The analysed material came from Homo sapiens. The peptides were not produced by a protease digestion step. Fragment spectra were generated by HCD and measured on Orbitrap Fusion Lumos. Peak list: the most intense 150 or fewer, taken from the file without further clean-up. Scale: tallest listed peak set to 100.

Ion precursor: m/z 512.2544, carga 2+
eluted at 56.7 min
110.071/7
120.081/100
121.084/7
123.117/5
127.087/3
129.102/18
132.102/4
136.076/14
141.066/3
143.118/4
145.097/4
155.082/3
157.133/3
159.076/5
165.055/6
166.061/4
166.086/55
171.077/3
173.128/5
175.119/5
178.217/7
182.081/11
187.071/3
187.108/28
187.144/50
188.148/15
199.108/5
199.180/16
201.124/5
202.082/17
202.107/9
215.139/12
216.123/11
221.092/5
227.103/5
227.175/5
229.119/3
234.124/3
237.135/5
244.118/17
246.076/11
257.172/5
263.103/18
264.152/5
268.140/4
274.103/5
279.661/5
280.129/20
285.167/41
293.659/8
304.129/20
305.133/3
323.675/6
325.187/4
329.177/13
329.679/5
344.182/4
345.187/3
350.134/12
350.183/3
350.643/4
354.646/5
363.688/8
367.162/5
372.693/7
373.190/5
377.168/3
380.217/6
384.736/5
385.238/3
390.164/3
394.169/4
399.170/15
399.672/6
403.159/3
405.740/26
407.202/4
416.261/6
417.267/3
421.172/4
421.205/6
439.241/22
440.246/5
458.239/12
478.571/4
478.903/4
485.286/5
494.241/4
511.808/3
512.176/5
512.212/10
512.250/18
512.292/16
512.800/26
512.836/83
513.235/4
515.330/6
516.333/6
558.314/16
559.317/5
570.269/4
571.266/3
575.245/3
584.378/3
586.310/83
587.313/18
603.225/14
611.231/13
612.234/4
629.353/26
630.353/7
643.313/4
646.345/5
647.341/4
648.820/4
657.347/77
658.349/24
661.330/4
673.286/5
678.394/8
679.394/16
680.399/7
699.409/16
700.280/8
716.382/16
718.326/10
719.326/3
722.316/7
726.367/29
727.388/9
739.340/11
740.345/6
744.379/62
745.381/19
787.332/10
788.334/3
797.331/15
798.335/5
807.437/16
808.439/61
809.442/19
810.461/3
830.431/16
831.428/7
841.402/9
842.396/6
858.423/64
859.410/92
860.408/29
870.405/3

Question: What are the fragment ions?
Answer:
166.086  y1 +F
280.129  y2 +N
367.162  y3 +S
739.340  y7
285.167  b2 +RQ
439.241  b4 +PG
586.310  b5 +F
293.659  b5²⁺
657.347  b6 +A
329.177  b6²⁺
744.379  b7 +S
372.693  b7²⁺
858.423  b8 +N
263.103  y2-NH3
350.134  y3-NH3
421.172  y4-NH3
722.316  y7-NH3
268.140  b2-NH3
726.367  b7-H2O
363.688  b7-H2O²⁺
841.402  b8-NH3
421.205  b8-NH3²⁺
257.172  a2
558.314  a5
629.353  a6
716.382  a7
830.431  a8
127.087  internal-PG-CO
141.066  internal-AS-H2O
155.082  internal-PG
159.076  internal-AS
202.082  internal-SN
373.190  internal-PGFA
120.081  F immonium
121.084  F immonium iso1
329.679  b6²⁺ iso1
440.246  b4 iso1
559.317  a5 iso1
587.313  b5 iso1
630.353  a6 iso1
658.349  b6 iso1
740.345  y7 iso1
745.381  b7 iso1
831.428  a8 iso1

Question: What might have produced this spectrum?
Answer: RQPGFASNF [high]

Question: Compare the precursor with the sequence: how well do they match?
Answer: Referenced to the computed m/z of 512.2540, the error is +0.8 ppm.